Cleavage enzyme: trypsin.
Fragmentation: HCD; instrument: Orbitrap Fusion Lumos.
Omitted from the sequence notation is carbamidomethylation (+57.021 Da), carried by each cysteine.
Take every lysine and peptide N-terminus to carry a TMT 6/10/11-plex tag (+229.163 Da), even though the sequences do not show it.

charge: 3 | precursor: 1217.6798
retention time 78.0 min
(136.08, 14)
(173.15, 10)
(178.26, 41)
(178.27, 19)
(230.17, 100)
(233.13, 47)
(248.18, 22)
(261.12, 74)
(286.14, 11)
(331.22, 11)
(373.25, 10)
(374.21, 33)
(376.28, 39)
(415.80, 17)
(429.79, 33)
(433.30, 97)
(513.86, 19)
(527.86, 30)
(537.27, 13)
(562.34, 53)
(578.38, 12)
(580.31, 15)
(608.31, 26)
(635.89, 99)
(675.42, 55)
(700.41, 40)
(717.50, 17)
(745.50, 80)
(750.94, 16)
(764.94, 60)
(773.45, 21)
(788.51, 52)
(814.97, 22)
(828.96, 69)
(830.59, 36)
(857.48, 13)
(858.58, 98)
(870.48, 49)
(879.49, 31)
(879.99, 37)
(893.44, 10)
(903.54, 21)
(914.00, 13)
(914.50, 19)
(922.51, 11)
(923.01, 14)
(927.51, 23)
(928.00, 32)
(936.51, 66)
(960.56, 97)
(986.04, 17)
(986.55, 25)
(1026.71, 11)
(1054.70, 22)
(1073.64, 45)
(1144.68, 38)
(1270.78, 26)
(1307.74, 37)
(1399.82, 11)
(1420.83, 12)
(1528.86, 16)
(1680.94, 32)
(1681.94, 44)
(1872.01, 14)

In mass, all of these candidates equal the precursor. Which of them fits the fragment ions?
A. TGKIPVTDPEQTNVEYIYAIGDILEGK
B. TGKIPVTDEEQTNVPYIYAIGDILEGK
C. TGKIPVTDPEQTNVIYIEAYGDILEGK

The answer is TGKIPVTDEEQTNVPYIYAIGDILEGK, option B.

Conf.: 99%
Annotated peaks:
  136.08 Imm-Y
  230.17 cleaved tag
  233.13 int PY-CO
  261.12 int PY
  286.14 int IGD
  331.22 b(1)+
  373.25 b(3)++
  374.21 int PYI
  376.28 y(1)+
  429.79 b(4)++
  433.30 y(2)+
  527.86 b(6)++
  537.27 int PYIY
  562.34 y(3)+
  578.38 b(7)++
  608.31 int PYIYA
  635.89 b(8)++
  675.42 y(4)+
  700.41 b(9)++
  717.50 a(3)+
  745.50 b(3)+
  764.94 b(10)++
  788.51 y(5)+
  828.96 b(11)++
  830.59 a(4)+
  858.58 b(4)+
  870.48 b(12)-H2O++
  879.49 b(12)++
  879.99 b(12)++ iso1
  903.54 y(6)+
  927.51 b(13)-H2O++
  928.00 b(13)-NH3++
  936.51 b(13)++
  960.56 y(7)+
  986.04 b(14)++
  986.55 b(14)++ iso1
  1026.71 a(6)+
  1054.70 b(6)+
  1073.64 y(8)+
  1144.68 y(9)+
  1270.78 b(8)+
  1307.74 y(10)+
  1399.82 b(9)+
  1420.83 y(11)+
  1528.86 b(10)+
  1680.94 y(13)+
  1681.94 y(13)+ iso1
  1872.01 b(13)+